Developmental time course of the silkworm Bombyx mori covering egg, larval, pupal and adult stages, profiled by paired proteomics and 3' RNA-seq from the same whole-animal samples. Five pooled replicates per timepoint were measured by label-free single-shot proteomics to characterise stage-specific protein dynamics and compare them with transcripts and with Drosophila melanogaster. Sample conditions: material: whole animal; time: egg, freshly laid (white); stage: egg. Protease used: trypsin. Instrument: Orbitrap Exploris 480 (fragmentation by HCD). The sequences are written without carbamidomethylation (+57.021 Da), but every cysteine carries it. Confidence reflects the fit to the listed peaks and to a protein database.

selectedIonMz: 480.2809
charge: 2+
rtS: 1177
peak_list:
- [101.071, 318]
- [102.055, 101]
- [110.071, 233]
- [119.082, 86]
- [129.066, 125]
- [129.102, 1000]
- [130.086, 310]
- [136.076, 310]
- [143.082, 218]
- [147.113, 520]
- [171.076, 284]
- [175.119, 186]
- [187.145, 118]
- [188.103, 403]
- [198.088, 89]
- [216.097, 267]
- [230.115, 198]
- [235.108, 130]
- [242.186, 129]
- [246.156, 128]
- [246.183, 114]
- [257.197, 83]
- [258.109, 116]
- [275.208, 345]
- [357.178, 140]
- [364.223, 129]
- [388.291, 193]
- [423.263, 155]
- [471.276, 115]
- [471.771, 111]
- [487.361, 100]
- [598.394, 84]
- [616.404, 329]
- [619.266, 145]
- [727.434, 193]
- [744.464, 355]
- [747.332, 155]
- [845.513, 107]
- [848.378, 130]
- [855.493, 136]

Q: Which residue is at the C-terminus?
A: Lysine (K).

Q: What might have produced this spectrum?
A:
1. NTQEVIKK: firm, 99%

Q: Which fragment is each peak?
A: 101.071 (immonium Q), 102.055 (immonium E), 129.102 (y1-H2O), 130.086 (y1-NH3), 147.113 (y1), 188.103 (a2), 198.088 (b2-H2O), 216.097 (b2), 230.115 (internal-TQ), 242.186 (internal-IK), 257.197 (y2-H2O), 258.109 (internal-QE), 275.208 (y2), 357.178 (internal-QEV), 364.223 (y6-NH3²⁺), 388.291 (y3), 423.263 (y7²⁺), 471.276 (parent-H2O²⁺), 471.771 (parent-NH3²⁺), 487.361 (y4), 598.394 (y5-H2O), 616.404 (y5), 727.434 (y6-NH3), 744.464 (y6), 845.513 (y7)

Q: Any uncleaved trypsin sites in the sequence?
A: Cleavage was missed after K7, for a total of 1.